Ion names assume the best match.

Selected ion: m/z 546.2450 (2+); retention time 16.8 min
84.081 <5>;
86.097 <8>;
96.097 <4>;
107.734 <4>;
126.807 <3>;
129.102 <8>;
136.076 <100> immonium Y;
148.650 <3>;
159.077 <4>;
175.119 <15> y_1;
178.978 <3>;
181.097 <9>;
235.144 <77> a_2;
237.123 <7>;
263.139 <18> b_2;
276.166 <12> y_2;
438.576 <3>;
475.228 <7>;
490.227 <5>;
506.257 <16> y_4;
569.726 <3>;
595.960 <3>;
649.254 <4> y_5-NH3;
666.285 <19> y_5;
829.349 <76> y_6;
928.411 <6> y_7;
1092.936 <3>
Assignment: YVYC(cam)TETR
Estimated confidence: 99%
Cleavages seen: 6 of 7
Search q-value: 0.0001
Source protein: Glutamate decarboxylase (ASPBRDRAFT_46120, A0A1L9UAY6)
Residues: 199-206
Taxon: Aspergillus brasiliensis

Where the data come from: Sample from Aspergillus brasiliensis CBS 101740. Conditions of this sample: strain: CBS 101740; material: conidia; treatment: untreated control; dose: 0 J/cm2. For digestion, trypsin was used. The mass spectrometer was Q Exactive HF.